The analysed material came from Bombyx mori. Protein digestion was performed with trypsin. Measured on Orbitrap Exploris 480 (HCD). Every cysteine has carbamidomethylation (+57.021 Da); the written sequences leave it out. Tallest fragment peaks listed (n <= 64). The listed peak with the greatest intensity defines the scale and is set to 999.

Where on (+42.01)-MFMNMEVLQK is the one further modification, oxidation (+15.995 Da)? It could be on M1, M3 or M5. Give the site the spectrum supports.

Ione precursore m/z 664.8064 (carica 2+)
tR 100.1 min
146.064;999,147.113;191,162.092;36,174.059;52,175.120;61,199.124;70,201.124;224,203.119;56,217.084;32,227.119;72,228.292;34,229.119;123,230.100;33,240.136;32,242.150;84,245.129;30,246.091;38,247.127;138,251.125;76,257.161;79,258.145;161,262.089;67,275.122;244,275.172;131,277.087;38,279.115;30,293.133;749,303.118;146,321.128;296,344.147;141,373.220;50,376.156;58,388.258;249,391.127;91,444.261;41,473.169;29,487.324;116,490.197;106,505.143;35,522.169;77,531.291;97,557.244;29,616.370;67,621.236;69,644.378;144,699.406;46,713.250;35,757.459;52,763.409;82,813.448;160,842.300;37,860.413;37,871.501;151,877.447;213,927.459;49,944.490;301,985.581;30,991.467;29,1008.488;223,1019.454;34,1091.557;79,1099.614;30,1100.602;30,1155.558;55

With the modification at M5, the peptide reads (+42.01)-MFMNM(+15.99)EVLQK. Supporting ion data: y6 at 763.409 and y7 at 877.447. Fit: M5, not M3. With the modification on M5 there is a fit to b2 at 321.128, y7 at 877.447 and y8 at 1008.488; with it on M1 there is not.

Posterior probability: 0.85
Fragment matches:
146.064 a1
147.113 y1
174.059 b1
201.124 int(EV-CO)
229.119 int(EV)
242.150 int(LQ)
246.091 int(MN)
251.125 int(FM-CO)
257.161 y2-H2O
258.145 y2-NH3
262.089 int(NM(+15.99))
275.172 y2
277.087 int(M(+15.99)E)
279.115 int(FM)
293.133 a2
303.118 b2-H2O
321.128 b2
376.156 int(M(+15.99)EV)
388.258 y3
391.127 int(NM(+15.99)E)
487.324 y4
490.197 int(NM(+15.99)EV)
522.169 int(MNM(+15.99)E)
616.370 y5
699.406 y6-CH4SO
713.250 b5
763.409 y6
813.448 y7-CH4SO
842.300 b6
860.413 y7-NH3
877.447 y7
944.490 y8-CH4SO
991.467 y8-NH3
1008.488 y8
1091.557 y9-CH4SO
1155.558 y9